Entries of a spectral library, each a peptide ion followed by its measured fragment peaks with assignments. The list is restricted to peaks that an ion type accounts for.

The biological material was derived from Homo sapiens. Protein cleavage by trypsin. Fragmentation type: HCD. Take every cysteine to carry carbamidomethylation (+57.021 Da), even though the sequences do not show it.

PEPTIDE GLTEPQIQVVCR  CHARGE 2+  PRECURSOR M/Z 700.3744
{101.072, 94} [imm Q]  {102.056, 129} [imm E]
{143.118, 230} [a2]  {158.093, 159} [y1-NH3]
{171.113, 211} [b2]  {175.119, 227} [y1]
{254.150, 418} [b3-H2O]  {272.161, 196} [b3]
{335.151, 90} [y2]  {383.194, 144} [b4-H2O]
{434.219, 134} [y3]  {500.275, 428} [y8++]
{533.287, 114} [y4]  {661.349, 223} [y5]
{774.433, 238} [y6]  {902.495, 85} [y7]
{999.544, 1000} [y8]
Confidence: high

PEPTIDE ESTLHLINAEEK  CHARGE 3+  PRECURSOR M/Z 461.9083
{102.056, 520} [a1]  {110.072, 873} [imm H]
{129.103, 1000} [y1-H2O]  {130.087, 535} [y1-NH3]
{147.113, 962} [y1]  {199.072, 177} [b2-H2O]
{258.146, 623} [y2-H2O]  {276.156, 552} [y2]
{352.198, 137} [internal TLH]  {387.188, 267} [y3-H2O]
{405.202, 148} [y3]  {476.237, 236} [y4]
{477.256, 331} [y8++]  {550.261, 655} [b5-H2O]
{573.255, 141} [y5-NH3]  {590.279, 438} [y5]
{703.363, 201} [y6]  {816.447, 190} [y7]
Confidence: high

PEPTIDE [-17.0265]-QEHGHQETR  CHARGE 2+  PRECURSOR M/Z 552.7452
{84.045, 52} [a1]  {110.072, 343} [imm H]
{112.087, 212} [imm R-NH3]  {157.109, 132} [y1-H2O]
{158.093, 115} [y1-NH3]  {175.119, 1000} [y1]
{276.167, 205} [y2]  {350.147, 78} [a3]
{364.182, 61} [y6++]  {378.143, 162} [b3]
{405.210, 93} [y3]  {432.709, 242} [y7++]
{435.164, 112} [b4]  {533.268, 135} [y4]
{543.737, 59} [precursor-H2O++]  {544.240, 242} [precursor-NH3++]
{670.326, 139} [y5]  {727.352, 214} [y6]
Confidence: high

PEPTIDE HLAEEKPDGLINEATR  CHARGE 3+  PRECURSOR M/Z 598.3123
{173.093, 95} [internal AT]  {175.119, 239} [y1]
{185.093, 63} [internal PD-CO]  {185.128, 87} [internal LA]
{201.088, 167} [internal AE]  {213.089, 133} [internal PD]
{223.156, 818} [a2]  {240.135, 380} [internal EK-H2O]
{251.151, 985} [b2]  {258.145, 152} [internal EK]
{259.094, 50} [internal EE]  {270.110, 100} [internal PDG]
{304.178, 160} [b3-H2O]  {314.171, 58} [internal LAE]
{322.189, 138} [b3]  {330.130, 89} [internal AEE]
{337.188, 67} [internal EKP-H2O]  {347.205, 155} [y3]
{355.198, 91} [internal EKP]  {383.192, 83} [internal PDGL]
{443.213, 57} [internal LAEE]  {451.231, 129} [b4]
{458.227, 53} [internal AEEK]  {460.729, 88} [b8++]
{476.247, 143} [y4]  {534.274, 61} [y10-H2O++]
{543.285, 219} [y10++]  {552.278, 49} [a5]
{580.272, 200} [b5]  {590.290, 557} [y5]
{592.308, 74} [precursor-H2O+++]  {607.336, 107} [y11++]
{650.331, 69} [b12-H2O++]  {671.851, 57} [y12++]
{703.372, 488} [y6]  {708.371, 122} [b6]
{771.894, 307} [y14++]  {816.463, 71} [y7]
{828.438, 159} [y15++]  {873.481, 545} [y8]
{988.505, 260} [y9]  {1067.542, 52} [y10-H2O]
{1085.560, 1000} [y10]
Confidence: high